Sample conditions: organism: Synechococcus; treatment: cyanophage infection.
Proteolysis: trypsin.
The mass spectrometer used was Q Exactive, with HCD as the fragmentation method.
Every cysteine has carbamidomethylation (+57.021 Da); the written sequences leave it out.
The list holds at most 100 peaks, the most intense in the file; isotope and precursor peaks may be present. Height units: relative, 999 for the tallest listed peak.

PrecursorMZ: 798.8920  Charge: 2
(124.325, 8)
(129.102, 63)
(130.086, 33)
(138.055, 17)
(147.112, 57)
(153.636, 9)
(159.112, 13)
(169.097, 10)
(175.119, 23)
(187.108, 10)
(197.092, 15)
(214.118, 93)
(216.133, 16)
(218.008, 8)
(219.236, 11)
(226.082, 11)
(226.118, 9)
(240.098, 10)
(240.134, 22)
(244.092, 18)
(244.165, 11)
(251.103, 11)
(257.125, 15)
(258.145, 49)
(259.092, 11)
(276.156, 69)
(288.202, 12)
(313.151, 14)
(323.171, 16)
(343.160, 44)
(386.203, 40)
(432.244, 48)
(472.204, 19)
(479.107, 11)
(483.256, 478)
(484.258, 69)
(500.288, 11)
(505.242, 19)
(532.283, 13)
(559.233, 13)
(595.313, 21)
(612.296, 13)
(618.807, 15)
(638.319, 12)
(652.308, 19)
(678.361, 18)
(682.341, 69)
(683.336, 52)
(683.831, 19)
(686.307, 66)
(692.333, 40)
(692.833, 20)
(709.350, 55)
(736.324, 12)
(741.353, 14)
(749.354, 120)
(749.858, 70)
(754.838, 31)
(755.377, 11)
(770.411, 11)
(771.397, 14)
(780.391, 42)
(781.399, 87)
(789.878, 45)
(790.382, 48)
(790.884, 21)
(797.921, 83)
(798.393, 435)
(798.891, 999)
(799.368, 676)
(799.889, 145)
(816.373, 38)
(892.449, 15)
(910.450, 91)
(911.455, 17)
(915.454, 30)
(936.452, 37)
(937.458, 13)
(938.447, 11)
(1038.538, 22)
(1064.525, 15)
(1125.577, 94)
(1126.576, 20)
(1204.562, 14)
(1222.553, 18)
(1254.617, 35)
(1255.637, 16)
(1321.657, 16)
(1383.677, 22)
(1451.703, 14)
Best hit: VNEESKEVSYGVEK
Reliability: high, 99%
Mods: none; Monoisotopic mass: 1595.7679 Da; Share of listed intensity explained: 49%; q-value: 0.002; Neutral mass: 1595.769 Da
Peak identities: [(129.10, "y1-H2O"), (130.09, "y1-NH3"), (147.11, "y1"), (159.11, "int. VS-CO"), (169.10, "int. VS-H2O"), (187.11, "int. VS"), (197.09, "b2-NH3"), (214.12, "b2"), (216.13, "int. SK"), (226.08, "int. NE-H2O"), (244.09, "int. NE"), (251.10, "int. SY"), (258.15, "y2-H2O"), (259.09, "int. EE"), (276.16, "y2"), (343.16, "b3"), (432.24, "y4"), (472.20, "b4"), (559.23, "b5"), (595.31, "y5"), (618.81, "y11-H2O++"), (652.31, "b12-H2O++"), (682.34, "y6"), (692.33, "y12++"), (692.83, "y12++ iso1"), (749.35, "y13++"), (749.86, "y13++ iso1"), (781.40, "y7"), (789.88, "prec-H2O++"), (790.38, "prec-NH3++"), (790.88, "prec-NH3++ iso1"), (798.89, "prec++"), (816.37, "b7"), (892.45, "y8-H2O"), (910.45, "y8"), (911.46, "y8 iso1"), (915.45, "b8"), (1038.54, "y9"), (1125.58, "y10"), (1126.58, "y10 iso1"), (1204.56, "b11-H2O"), (1222.55, "b11"), (1254.62, "y11"), (1383.68, "y12")]